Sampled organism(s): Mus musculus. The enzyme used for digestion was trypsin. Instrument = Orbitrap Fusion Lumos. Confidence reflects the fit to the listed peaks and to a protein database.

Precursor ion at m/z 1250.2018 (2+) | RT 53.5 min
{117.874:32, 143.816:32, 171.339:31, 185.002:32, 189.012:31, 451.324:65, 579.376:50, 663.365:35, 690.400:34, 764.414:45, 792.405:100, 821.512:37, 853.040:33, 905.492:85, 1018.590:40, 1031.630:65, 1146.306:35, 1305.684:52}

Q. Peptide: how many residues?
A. Length: 16 residues.

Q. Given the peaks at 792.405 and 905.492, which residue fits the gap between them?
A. The spacing comes out at 113.087. That corresponds to leucine or isoleucine (L/I), residue mass 113.084.

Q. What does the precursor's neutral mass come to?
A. 2498.389 Da; that is (m/z − 1.00728) times 2.

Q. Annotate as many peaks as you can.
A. 451.324 is y1 | 579.376 is y2 | 663.365 is b3 | 690.400 is y3-18 | 764.414 is a4 | 792.405 is b4 | 821.512 is y4 | 905.492 is b5 | 1018.590 is b6 | 1031.630 is y6 | 1305.684 is b9

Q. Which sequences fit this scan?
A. (tmtpro)-ETQELLSEAYPILEQK(tmtpro)
Confidence: confident

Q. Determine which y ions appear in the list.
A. y1, y2, y4 and y6.

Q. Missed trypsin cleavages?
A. The peptide contains none.

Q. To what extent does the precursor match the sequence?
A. The calculated value is m/z 1250.1955, and the resulting error is +5.0 ppm.

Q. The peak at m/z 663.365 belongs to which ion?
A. The signal at m/z 663.365 is annotated b3: the first 3 residues (ETQ), charge 1+.